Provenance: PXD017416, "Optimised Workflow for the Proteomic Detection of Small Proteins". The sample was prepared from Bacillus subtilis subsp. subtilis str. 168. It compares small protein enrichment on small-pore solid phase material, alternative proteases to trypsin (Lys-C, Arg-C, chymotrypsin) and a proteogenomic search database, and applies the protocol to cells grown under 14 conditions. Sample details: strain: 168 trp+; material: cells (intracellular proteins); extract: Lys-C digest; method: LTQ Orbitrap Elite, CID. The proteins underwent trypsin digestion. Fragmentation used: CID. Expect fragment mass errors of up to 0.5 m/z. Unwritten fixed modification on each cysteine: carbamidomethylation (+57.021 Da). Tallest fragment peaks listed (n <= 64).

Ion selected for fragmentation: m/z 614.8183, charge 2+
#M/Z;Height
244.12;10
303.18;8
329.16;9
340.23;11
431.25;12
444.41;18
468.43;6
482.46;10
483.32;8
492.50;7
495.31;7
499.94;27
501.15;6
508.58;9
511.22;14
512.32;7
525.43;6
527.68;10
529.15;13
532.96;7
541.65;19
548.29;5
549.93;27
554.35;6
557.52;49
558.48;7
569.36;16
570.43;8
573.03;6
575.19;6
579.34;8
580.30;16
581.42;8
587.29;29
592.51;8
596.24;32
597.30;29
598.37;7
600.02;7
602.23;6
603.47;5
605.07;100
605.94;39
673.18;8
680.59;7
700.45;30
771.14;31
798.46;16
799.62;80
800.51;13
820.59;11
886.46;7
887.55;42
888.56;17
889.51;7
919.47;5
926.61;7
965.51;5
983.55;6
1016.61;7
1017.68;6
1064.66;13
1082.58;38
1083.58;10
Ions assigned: y3 +GVQ = 303.18 | y4 +Q = 431.25 | y5 +R = 587.29 | y6 +L = 700.45 | y7 +V = 799.62 | b5 = 529.15 | b7 +LR = 798.46 | b8 +Q = 926.61 | b9 +G = 983.55 | b10 +V = 1082.58 | y5-H2O = 569.36 | b5-H2O = 511.22 | b9-H2O = 965.51 | b10-H2O = 1064.66 | y5-H2O 13C = 570.43 | y7 13C = 800.51 | b10 13C = 1083.58
Matches:
  EADNVLRQGVQ (secure, 99%)
Chemical formula: C50H85N17O19
Theoretical neutral mass: 1227.6208 Da
Intensity explained: 31%
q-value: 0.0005
Taxon: Bacillus subtilis
Precursor neutral mass: 1227.622 Da
Peptide ends: one end was not made by the enzyme